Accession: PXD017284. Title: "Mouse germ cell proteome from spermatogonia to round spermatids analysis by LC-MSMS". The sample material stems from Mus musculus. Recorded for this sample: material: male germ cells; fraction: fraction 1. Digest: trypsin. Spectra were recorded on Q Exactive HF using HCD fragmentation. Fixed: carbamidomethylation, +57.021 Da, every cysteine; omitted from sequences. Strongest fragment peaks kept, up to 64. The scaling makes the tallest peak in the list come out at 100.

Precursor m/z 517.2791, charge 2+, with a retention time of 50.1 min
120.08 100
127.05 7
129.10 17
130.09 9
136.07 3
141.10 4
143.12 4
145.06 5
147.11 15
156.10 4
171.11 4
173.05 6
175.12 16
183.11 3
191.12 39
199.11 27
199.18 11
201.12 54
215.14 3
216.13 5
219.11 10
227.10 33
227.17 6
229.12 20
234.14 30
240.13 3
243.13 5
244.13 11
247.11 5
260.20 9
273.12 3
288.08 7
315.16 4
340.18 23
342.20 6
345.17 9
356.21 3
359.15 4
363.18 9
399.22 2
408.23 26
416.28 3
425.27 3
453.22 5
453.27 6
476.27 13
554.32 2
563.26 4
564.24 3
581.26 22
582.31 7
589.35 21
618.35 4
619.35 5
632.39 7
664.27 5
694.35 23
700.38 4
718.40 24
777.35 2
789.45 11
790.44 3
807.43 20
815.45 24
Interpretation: FAPELLESK
Confidence: confident, 99%
Elemental formula: C48H76N10O15
Monoisotopic mass: 1032.5492 Da
Mass error: -5.3 ppm
Bonds covered: 7 of 8
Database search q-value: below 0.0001
From protein: DNA replication complex GINS protein SLD5 (Gins4, Q99LZ3)
Stretches of unproven order: F1-A2
Ion assignments: imm F = 120.08; a2 = 191.12; PE internal = 227.10; y2 = 234.14; PE-CO internal = 199.11; y7 2+ = 408.23; y6 = 718.40; y7 = 815.45; PEL internal = 340.18; y5 = 589.35; y1-H2O = 129.10; y1 = 147.11; y4 = 476.27; LL-CO internal = 199.18; b2 = 219.11; y3-H2O = 345.17; y3 = 363.18; y1-NH3 = 130.09; PELLE internal = 582.31; PELL internal = 453.27; LL internal = 227.17; y2-H2O = 216.13; EL internal = 243.13; y6-H2O = 700.38; ELL internal = 356.21; EL-CO internal = 215.14; y7-H2O 2+ = 399.22
Apparently also in the isolation window: DILIQYDR, 2+, precursor 518.27. Ions: y1 = 175.12; b2 = 229.12; b3 = 342.20; y4 = 581.26; y5 = 694.35; y6 = 807.43